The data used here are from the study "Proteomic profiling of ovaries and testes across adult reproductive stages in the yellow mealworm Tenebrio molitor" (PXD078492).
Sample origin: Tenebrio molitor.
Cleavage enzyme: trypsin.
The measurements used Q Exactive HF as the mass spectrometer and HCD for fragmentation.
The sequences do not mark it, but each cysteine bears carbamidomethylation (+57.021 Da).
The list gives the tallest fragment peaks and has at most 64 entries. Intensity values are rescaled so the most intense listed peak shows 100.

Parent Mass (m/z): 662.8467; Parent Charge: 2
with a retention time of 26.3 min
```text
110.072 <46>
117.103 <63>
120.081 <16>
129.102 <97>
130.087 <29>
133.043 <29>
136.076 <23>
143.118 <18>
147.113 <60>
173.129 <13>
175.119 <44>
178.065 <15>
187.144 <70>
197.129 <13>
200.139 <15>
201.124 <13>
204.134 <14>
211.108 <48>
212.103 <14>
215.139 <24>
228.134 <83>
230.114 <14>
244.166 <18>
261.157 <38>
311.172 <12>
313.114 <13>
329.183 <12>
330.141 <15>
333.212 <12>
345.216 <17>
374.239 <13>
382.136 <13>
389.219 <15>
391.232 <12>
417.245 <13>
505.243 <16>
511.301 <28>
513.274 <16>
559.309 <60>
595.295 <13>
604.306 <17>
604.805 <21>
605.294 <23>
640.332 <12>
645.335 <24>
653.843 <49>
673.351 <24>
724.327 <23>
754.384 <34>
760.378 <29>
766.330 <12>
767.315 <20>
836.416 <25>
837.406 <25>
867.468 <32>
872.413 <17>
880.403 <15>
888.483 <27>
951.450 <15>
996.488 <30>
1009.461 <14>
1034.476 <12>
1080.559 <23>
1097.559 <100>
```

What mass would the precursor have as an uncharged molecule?
Neutral mass = 2 × (m/z − 1.00728) = 1323.679 Da.

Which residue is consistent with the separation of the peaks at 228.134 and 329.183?
That is a gap of 101.049, so it matches threonine (T) (residue mass 101.048).

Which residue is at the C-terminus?
Lysine, K.

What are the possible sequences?
VQTELNEHLNK [0.99]

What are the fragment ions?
{"y9": 1097.56, "y1-H2O": 129.10, "b2": 228.13, "y1": 147.11, "parent-H2O²⁺": 653.84, "b2-NH3": 211.11, "imm. H": 110.07, "y2": 261.16, "y6": 754.38, "y7": 867.47, "y1-NH3": 130.09, "y4": 511.30, "y10-NH3²⁺": 604.81, "y10-H2O²⁺": 604.31, "b8": 951.45, "a2": 200.14, "y3": 374.24, "y5": 640.33, "b3-H2O": 311.17, "b3": 329.18}
Apparently also in the isolation window: ESNCYNPESVK/2 at m/z 663.79, with y3 333.21, y5 559.31, y6 673.35, y7 836.42